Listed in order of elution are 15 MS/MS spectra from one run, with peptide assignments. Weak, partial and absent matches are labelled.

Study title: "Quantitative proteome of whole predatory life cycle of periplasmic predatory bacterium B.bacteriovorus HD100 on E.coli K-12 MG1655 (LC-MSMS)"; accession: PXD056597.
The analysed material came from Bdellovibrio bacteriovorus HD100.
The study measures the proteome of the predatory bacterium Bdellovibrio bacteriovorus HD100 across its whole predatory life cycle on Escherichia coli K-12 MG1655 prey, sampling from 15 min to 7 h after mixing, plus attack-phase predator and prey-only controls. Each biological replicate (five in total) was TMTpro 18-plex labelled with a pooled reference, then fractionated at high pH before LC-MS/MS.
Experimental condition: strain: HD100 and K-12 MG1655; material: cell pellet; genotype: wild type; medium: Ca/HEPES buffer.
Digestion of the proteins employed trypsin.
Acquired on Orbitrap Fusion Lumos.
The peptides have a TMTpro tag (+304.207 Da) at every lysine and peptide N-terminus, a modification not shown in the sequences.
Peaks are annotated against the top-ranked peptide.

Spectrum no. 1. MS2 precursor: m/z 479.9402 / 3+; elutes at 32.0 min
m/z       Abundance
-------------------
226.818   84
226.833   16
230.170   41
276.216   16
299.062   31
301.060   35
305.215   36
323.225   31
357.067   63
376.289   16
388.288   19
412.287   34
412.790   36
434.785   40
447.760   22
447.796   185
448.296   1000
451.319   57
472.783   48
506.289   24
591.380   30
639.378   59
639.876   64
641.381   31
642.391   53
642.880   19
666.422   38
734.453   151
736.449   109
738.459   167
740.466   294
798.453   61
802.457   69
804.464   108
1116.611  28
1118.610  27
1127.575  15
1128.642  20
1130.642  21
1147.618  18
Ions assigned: no assignments
Peptide matches: none found

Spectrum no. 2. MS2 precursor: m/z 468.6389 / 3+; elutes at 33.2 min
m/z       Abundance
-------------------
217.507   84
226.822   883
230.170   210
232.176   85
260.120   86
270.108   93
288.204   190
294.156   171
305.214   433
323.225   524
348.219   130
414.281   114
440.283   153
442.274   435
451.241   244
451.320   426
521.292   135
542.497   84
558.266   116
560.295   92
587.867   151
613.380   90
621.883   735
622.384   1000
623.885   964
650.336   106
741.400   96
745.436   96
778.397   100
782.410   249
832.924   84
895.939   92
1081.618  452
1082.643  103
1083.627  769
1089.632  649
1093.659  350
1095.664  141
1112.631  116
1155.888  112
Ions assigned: no assignments
Peptide matches: unidentified

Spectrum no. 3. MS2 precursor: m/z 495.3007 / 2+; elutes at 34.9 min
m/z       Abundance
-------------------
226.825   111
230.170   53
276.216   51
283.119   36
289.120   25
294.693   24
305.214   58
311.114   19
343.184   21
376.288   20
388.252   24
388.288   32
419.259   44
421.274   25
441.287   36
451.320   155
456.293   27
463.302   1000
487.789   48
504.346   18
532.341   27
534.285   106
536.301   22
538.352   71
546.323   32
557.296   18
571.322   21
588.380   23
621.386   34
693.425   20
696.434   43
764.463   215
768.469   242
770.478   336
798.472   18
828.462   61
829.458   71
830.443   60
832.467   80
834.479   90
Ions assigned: no assignments
Peptide matches: unknown

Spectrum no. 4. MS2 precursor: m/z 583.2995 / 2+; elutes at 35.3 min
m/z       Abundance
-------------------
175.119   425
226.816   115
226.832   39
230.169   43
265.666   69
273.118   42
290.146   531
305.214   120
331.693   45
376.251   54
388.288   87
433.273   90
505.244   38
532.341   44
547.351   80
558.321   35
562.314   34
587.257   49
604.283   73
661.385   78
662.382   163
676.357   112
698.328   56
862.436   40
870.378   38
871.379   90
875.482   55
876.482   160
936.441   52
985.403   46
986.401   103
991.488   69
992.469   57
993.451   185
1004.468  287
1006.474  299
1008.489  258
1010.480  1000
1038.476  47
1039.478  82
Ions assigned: no assignments
Peptide matches: no peptide assigned

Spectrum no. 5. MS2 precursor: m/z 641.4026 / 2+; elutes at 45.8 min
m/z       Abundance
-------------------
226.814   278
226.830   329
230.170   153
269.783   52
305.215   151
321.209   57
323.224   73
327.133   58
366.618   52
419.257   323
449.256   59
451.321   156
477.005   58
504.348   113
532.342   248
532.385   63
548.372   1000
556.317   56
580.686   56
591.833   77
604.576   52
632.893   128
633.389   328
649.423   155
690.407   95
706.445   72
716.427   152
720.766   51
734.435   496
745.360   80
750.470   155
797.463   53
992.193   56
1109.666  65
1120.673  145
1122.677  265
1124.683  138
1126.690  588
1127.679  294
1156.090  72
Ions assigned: no assignments
Peptide matches: no peptide assigned

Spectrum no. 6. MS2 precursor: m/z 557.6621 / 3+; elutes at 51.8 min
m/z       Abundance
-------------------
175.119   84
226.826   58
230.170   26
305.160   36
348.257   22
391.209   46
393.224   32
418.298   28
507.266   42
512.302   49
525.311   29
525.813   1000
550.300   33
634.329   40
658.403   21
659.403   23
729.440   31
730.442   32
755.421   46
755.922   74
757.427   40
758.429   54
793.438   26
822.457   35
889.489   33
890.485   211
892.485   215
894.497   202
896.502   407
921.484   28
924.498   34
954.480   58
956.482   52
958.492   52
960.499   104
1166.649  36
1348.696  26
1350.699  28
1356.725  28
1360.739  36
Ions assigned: 175.119 = y1, 1166.649 = y7
Peptide matches:
#1 TVPFAKEDR	uncertain, 45%
#2 anything else	uncertain, 55%

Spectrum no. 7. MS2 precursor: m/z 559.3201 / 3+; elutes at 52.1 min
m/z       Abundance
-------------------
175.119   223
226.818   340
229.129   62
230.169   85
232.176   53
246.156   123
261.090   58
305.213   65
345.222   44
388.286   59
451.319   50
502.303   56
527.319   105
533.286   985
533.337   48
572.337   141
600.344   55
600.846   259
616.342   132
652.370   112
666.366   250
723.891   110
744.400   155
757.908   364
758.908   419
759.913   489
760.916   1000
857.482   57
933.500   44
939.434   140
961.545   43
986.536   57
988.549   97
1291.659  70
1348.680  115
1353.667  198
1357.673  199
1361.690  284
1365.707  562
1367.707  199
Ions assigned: no assignments
Peptide matches: no confident match

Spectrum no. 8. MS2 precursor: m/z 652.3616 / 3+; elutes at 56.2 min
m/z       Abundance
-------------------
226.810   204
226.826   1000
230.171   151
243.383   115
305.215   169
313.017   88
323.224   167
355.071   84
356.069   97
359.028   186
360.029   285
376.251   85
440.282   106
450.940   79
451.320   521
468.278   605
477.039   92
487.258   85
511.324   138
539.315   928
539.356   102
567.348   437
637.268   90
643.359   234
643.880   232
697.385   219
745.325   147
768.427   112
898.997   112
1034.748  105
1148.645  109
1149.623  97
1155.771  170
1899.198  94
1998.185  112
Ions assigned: no assignments
Peptide matches: unknown

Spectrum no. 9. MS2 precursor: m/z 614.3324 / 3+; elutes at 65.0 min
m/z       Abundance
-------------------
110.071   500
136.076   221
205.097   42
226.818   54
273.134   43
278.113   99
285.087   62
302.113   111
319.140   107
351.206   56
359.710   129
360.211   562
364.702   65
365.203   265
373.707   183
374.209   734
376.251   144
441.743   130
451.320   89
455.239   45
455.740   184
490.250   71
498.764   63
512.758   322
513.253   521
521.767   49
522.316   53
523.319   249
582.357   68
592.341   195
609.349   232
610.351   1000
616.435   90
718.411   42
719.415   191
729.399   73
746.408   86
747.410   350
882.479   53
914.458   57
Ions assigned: no assignments
Peptide matches: unidentified

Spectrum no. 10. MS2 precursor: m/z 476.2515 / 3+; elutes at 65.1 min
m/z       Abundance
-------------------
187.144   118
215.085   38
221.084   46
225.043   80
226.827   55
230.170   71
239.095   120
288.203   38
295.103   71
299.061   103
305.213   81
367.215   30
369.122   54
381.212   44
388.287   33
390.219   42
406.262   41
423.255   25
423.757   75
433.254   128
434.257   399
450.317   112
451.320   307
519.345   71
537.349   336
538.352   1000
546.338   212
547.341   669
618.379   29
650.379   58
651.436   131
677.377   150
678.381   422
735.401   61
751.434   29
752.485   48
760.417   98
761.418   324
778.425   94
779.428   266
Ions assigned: no assignments
Peptide matches: none found

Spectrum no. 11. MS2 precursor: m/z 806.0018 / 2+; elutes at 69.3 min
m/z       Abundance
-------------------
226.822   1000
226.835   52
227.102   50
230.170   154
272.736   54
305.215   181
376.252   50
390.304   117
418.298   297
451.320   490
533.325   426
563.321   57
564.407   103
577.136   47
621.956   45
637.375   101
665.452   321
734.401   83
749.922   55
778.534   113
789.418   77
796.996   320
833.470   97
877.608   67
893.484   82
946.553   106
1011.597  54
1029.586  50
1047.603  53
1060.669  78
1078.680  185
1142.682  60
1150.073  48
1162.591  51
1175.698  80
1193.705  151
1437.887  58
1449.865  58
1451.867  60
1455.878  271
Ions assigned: no assignments
Peptide matches: not identified

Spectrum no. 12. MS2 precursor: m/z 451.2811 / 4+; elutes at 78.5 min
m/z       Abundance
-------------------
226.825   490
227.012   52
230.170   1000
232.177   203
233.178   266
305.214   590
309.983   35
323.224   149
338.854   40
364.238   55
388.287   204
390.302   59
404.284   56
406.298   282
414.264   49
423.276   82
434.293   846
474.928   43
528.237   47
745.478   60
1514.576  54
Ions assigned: no assignments
Peptide matches: no confident match

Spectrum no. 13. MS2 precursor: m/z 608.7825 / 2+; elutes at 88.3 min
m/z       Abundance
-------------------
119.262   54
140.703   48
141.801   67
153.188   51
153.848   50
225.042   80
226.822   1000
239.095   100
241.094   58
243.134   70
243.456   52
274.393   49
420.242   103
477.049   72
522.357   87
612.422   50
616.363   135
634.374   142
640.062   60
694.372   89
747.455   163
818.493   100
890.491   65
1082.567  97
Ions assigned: no assignments
Peptide matches: unassigned

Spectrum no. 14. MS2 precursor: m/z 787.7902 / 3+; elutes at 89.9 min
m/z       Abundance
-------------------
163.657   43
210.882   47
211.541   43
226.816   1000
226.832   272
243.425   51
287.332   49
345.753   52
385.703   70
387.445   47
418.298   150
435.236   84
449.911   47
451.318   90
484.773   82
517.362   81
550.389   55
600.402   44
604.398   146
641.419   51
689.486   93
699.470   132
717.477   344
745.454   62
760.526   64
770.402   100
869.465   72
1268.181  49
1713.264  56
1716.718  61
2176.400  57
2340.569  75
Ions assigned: 451.318 = y1, 550.389 = y2, 770.402 = b4, 869.465 = b5
Peptide matches:
#1 SSQYVVEVPLLEYVK	probable, 90%

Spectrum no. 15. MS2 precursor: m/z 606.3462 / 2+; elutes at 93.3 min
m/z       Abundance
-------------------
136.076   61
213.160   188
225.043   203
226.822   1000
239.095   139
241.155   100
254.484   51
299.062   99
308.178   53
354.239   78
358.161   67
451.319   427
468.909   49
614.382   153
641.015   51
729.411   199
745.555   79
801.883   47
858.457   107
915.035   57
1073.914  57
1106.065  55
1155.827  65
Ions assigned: no assignments
Peptide matches: unidentified